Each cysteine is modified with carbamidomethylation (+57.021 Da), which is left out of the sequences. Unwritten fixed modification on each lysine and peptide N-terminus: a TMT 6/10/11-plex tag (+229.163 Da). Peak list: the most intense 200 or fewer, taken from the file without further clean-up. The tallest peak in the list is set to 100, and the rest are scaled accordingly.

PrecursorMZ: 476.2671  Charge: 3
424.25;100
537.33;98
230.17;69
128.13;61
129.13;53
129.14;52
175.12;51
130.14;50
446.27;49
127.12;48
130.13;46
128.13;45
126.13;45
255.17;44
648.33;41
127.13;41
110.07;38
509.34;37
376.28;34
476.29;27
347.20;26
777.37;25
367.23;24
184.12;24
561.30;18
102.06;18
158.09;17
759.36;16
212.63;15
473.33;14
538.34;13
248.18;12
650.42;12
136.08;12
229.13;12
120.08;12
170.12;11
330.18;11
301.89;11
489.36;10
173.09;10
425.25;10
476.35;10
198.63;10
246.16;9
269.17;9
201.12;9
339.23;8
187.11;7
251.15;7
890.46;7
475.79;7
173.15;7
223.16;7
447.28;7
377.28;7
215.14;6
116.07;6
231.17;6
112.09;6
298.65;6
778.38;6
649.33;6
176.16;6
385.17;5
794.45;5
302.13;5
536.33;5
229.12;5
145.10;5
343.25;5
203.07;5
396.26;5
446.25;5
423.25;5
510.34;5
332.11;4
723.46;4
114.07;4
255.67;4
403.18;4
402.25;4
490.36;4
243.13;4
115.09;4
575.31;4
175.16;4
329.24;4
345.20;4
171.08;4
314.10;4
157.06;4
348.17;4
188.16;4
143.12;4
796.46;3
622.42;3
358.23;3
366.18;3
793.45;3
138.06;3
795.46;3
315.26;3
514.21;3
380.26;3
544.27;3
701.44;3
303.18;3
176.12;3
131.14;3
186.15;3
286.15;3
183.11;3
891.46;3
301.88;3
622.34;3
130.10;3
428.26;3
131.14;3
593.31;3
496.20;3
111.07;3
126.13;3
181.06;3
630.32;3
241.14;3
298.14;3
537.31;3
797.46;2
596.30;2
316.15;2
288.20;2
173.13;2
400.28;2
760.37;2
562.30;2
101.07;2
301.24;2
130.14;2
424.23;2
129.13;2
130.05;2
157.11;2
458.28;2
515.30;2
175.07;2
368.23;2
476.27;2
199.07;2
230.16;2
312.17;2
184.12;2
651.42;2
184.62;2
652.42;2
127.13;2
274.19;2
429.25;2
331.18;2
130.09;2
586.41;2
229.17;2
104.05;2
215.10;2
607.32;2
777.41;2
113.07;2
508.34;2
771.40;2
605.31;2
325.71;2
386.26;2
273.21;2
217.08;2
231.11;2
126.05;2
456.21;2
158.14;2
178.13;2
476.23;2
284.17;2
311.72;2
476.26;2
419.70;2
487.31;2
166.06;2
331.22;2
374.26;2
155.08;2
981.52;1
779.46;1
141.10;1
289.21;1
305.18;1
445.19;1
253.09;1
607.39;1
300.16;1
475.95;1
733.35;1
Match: HGLLESDVTAR (0.99)
Elemental formula: C58[13C]4H104N17[15N]O20
Bonds covered: 10 of 10
Protein match: Spectrin alpha chain, erythrocytic 1 (Spta1, P08032)
Species: Mus musculus
Observed mass: 1425.779 Da
Residues whose order the peaks leave open: none
Ions assigned: b2 424.25; b3 537.33; tag ion 230.17; reporter 128.13; reporter 129.13; reporter 129.14; y1 175.12; reporter 130.14; y4 446.27; reporter 127.12; reporter 130.13; reporter 128.13; reporter 126.13; y6 648.33; reporter 127.13; Imm-H 110.07; a3 509.34; y3 347.20; y7 777.37; b1 367.23; b1^2 184.12; y5 561.30; Imm-E 102.06; y1-17 158.09; y7-18 759.36; b2^2 212.63; b3 iso1 538.34; b4 650.42; y2-17 229.13; y3-17 330.18; int TA 173.09; b2 iso1 425.25; y2 246.16; b3^2 269.17; int VT 201.12; a1 339.23; int DV-28 187.11; y8 890.46; y4 iso1 447.28; int LE-28 215.14; tag ion iso1 231.17; Imm-R-17 112.09; y7 iso1 778.38; y6 iso1 649.33; int SDV 302.13; int TA-28 145.10; int SD 203.07; a2 396.26; a3 iso1 510.34; int ESD 332.11; int SDVT 403.18; int LE 243.13; int ESD-18 314.10; a4 622.42; y5-17 544.27; y1 iso1 176.12; reporter 131.14; int VT-18 183.11; y8 iso1 891.46; y4-18 428.26; reporter 131.14; Imm-H iso1 111.07; reporter 126.13; y6-18 630.32; int DVT-18 298.14; int DVT 316.15; int VT-28 173.13; y7-18 iso1 760.37; y5 iso1 562.30; reporter 130.14; reporter 129.13; y1-18 157.11; int SD-28 175.07; b1 iso1 368.23; int ES-18 199.07; b4 iso1 651.42; b1^2 iso1 184.62; reporter 127.13; y4-17 429.25; y3-17 iso1 331.18; int DV 215.10; b4^2 325.71; int ES 217.08; int TA-18 155.08; b7 981.52; b5 779.46; int LESD 445.19

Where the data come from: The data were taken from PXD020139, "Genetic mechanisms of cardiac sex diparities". Sample: Mus musculus. Sample details: material: heart; mixed conditions: sexes and strains or genotypes in one TMT set; fraction: 3. Digested with trypsin. Instrument and fragmentation method: Q Exactive HF, HCD.